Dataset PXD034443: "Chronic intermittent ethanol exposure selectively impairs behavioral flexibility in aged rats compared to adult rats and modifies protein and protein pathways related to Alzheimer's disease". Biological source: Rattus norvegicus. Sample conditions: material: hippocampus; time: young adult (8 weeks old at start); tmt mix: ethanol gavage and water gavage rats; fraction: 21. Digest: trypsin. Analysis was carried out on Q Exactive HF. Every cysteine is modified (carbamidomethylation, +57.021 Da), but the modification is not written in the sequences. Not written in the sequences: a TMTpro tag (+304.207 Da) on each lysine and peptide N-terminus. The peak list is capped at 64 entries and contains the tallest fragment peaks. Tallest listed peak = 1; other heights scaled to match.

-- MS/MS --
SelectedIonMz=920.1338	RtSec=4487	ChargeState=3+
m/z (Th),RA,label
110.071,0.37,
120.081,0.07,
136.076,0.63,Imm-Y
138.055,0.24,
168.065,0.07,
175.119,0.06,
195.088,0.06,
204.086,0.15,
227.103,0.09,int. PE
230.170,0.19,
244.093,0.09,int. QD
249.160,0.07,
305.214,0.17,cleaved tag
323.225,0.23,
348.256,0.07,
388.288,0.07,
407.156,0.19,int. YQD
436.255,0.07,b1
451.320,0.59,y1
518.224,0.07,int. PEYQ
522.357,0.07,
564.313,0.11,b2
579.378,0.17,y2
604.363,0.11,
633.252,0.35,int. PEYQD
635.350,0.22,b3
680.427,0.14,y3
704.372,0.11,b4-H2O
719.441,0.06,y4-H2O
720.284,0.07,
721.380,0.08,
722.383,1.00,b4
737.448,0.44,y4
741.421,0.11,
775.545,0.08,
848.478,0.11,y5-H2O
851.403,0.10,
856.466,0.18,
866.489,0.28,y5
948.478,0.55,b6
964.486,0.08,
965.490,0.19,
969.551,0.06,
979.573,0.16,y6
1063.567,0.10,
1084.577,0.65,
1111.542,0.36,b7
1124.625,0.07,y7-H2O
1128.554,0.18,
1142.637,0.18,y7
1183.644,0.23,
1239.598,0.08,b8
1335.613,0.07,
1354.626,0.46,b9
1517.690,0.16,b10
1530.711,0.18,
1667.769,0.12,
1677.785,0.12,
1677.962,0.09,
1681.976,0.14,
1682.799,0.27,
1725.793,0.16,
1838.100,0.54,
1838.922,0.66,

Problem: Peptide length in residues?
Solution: 18 residues in total.

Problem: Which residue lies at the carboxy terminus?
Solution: Lysine, written K.

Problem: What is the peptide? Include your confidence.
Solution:
* MQASPEYQDYVYLEGTQK (99%)

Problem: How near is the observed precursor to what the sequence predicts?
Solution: The m/z should be 920.1345 in theory, so the error is -0.8 ppm.